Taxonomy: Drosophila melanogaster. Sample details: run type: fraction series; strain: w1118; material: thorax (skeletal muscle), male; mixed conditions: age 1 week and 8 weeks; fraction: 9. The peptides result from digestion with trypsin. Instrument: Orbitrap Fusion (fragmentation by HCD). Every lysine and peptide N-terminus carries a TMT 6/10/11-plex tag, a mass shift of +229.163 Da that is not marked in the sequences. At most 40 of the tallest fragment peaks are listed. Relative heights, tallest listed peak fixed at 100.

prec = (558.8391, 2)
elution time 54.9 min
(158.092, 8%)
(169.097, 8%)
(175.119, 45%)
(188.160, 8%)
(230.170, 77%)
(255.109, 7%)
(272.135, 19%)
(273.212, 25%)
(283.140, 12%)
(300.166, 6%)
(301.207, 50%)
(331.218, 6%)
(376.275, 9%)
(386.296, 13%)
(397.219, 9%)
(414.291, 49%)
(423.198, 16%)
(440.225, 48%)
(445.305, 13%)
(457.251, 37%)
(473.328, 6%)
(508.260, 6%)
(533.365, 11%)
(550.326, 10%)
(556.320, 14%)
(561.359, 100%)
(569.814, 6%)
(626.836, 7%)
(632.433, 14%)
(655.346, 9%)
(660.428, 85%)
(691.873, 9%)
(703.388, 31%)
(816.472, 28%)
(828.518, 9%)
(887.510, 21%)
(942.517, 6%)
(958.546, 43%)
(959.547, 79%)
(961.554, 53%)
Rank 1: AIFVPANR
Reliability: very strong
Modifications: only the fixed ones | Share of listed intensity explained: 68% | Bond coverage: 6 of 7 | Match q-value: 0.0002 | Protein: ubiquitinyl hydrolase 1 (CYLD, Q8SYF0) | Protein positions: 210-217 | Measured neutral mass: 1115.664 Da | Residues whose order the peaks leave open: P5-A6
Ion assignments:
- 175.119: y1
- 457.251: y4
- 556.320: y5
- 703.388: y6
- 816.472: y7
- 301.207: b1
- 414.291: b2
- 561.359: b3
- 660.428: b4
- 828.518: b6
- 158.092: y1-NH3
- 272.135: y2-NH3
- 440.225: y4-NH3
- 273.212: a1
- 386.296: a2
- 533.365: a3
- 632.433: a4
- 550.326: precursor-NH3^2+
- 169.097: int. PA
- 283.140: int. PAN
- 230.170: tag ion